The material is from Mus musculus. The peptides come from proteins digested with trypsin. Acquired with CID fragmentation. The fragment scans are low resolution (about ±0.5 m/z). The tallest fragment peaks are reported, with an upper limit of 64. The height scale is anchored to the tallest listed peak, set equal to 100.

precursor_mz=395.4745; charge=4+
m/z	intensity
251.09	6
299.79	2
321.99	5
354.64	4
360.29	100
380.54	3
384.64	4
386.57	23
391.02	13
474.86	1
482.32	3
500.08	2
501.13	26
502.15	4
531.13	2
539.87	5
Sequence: [+229.1629]-RDDRGPPQRPR
Confidence in the match: highly likely, 85%
Competing matches: none found
PTMs: a TMT 6/10/11-plex tag on the N-terminus
Chemical formula: C62[13C]4H112N25[15N]O19
Calculated monoisotopic mass: 1577.8702 Da
Precursor error: -0.8 ppm
Organism: Mus musculus
Neutral mass: 1577.869 Da
Order taken from the database: R1-D2, R4-R11
Fragment ions:
251.09	6	none
299.79	2	none
321.99	5	y8³⁺
354.64	4	none
360.29	100	y9³⁺
380.54	3	none
384.64	4	none
386.57	23	b4²⁺ or b1
391.02	13	prec-H2O⁴⁺
474.86	1	none
482.32	3	y8²⁺
500.08	2	none
501.13	26	b2
502.15	4	b2+i
531.13	2	none
539.87	5	y9²⁺